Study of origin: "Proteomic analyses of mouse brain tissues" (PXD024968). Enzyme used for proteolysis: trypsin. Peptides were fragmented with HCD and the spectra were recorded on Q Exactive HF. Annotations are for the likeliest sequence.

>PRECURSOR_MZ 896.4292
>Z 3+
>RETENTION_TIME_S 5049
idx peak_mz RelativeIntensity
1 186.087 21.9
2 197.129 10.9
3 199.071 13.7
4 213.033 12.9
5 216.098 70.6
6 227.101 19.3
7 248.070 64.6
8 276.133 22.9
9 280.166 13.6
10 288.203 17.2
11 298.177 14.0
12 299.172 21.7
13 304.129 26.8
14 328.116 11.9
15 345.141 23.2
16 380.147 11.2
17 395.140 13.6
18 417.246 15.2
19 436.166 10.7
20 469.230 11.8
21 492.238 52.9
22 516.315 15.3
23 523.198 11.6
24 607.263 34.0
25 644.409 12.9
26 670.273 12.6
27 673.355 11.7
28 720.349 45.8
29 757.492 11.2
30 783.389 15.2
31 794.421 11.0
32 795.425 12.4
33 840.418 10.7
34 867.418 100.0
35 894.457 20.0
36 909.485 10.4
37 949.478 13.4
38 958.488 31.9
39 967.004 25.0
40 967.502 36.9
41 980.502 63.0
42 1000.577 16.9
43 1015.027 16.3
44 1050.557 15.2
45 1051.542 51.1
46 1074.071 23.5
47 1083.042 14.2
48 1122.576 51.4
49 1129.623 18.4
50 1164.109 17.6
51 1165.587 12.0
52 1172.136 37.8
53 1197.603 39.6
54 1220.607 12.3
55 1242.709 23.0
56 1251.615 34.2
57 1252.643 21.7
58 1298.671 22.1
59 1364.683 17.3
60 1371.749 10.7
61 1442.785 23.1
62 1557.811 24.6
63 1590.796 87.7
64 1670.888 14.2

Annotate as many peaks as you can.
492.238	y_3
607.263	y_4
720.349	y_5
867.418	y_6
980.502	y_7
1051.542	y_8
1122.576	y_9
1251.615	y_10
1590.796	y_13
1083.042	y_18^2
1220.607	y_20^2
248.070	b_2
395.140	b_3
523.198	b_4
186.087	int. AN
227.101	int. PE
276.133	int. FQ
436.166	int. C(cam)FQ
469.230	int. PEIE

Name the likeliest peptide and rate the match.
SC(cam)FQFANNKPEIEAALFLDWMR [very high]
Another precursor seems to contribute: SQEPVTLDFLDAELENEIKVEIR (3+), giving b_2 216.098, y_2 288.203, b_3 345.141, y_3 417.246, y_4 516.315, y_5 644.409, y_6 757.492, y_8 1000.577, y_9 1129.623, y_10 1242.709, y_11 1371.749, y_12 1442.785, y_13 1557.811, y_14 1670.888